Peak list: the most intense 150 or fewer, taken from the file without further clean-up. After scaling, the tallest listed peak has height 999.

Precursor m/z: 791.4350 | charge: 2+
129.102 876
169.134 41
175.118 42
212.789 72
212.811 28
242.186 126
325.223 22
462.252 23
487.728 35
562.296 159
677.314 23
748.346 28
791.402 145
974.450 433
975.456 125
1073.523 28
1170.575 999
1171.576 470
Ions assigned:
175.118 → y1
242.186 → LK internal
325.223 → KPV internal
487.728 → y10++
562.296 → y6
677.314 → y7
748.346 → y8
974.450 → y10
975.456 → y10 13C
1073.523 → y11
1170.575 → y12
1171.576 → y12 13C
What it could be:
- LGLKPVPEADTAGSAR	90%
Molecular formula: C68H116N20O23; Calculated mass: 1580.8522 Da; Precursor mass error: +2.0 ppm; Share of listed intensity explained: 68%; Observed mass: 1580.855 Da

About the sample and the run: Sample from Hyphomicrobium sp. MC8b. Experimental condition: strain: MC8b; material: cells; medium: mineral minimal medium; time: exponential phase; genome: PRJEB40967. Protease for the digest: trypsin. Mass spectrometer used: Q Exactive HF.